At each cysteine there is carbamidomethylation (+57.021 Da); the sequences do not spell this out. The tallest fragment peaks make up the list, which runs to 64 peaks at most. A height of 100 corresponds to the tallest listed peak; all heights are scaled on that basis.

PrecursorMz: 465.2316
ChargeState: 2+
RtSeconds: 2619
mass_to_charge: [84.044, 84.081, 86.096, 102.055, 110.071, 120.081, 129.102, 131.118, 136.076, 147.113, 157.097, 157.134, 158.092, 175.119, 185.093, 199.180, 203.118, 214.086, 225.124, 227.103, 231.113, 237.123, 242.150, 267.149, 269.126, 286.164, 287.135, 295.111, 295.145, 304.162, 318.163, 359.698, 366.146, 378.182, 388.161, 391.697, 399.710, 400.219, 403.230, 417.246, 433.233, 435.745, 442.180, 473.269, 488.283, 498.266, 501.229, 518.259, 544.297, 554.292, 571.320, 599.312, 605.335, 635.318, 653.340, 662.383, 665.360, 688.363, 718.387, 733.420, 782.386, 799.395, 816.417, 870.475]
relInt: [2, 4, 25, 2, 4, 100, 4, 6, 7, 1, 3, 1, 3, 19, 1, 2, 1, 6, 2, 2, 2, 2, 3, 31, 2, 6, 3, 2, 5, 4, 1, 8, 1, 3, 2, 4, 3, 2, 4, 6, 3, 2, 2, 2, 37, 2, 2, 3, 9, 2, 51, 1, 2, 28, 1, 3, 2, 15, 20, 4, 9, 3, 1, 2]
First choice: FFM[+15.9949]AIER
Confidence in the match: 0.99
Other candidates: n/a
Molecular formula: C43H64N10O11S
Theoretical neutral mass: 928.4477 Da
Mass error: +1.0 ppm
Protein match: Uncharacterized protein (TGME49_309600, A0A125YR84)
Position in protein: 759-765
Fragment ions: 84.044 [E-H2O immonium], 86.096 [L/I immonium], 102.055 [E immonium], 120.081 [F immonium], 158.092 [y1-NH3], 175.119 [y1], 267.149 [a2], 286.164 [y5-CH4SO(2+)], 287.135 [y2-NH3], 295.111 [internal-FM[+15.9949]], 295.145 [b2], 304.162 [y2], 318.163 [y5(2+)], 359.698 [y6-CH4SO(2+)], 366.146 [internal-FM[+15.9949]A], 378.182 [b3-CH4SO], 391.697 [y6(2+)], 400.219 [y3-NH3], 417.246 [y3], 433.233 [parent-CH4SO(2+)], 442.180 [b3], 488.283 [y4], 571.320 [y5-CH4SO], 635.318 [y5], 718.387 [y6-CH4SO], 782.386 [y6]

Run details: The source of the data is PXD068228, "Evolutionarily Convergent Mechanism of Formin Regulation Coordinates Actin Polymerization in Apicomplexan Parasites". The sample material stems from Toxoplasma gondii ME49. Experimental condition: strain: ME49; extract: in-gel tryptic digest. Proteolysis was carried out with trypsin. The mass spectrometer was Orbitrap Eclipse.